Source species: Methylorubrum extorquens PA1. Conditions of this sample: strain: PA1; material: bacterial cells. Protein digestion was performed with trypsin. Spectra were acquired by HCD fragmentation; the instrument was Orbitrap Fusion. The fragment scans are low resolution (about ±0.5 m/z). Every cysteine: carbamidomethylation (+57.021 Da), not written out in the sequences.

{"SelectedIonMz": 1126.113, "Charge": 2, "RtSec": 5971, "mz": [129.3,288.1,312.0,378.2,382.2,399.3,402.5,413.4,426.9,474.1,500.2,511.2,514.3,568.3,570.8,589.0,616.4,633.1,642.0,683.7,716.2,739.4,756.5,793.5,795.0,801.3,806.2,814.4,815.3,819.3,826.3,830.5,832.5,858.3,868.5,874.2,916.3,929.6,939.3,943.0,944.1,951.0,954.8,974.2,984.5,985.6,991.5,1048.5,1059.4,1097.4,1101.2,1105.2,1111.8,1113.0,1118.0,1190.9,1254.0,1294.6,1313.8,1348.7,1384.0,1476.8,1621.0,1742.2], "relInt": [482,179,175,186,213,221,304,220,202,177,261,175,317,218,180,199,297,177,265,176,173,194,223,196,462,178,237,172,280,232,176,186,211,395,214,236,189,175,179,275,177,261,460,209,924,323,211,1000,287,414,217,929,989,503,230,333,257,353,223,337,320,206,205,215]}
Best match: (carb)-LKPEGETAEAAPALDTLVAALK, probability 0.70 or LK(carb)PEGETAEAAPALDTLVAALK, probability 0.15
Same sequence; the site is what is uncertain.
Source protein: Chaperone protein HtpG (htpG, A9W1H7)
Taxon: Methylorubrum extorquens
Observed mass: 2250.211 Da
Labelled peaks (top candidate):
y4 402.5
y8 830.5
y11 1111.8
y13 1254.0
y20(2+) 984.5
y21(2+) 1048.5
b3 382.2
b4 511.2
b5 568.3
b16-NH3 1621.0
a1 129.3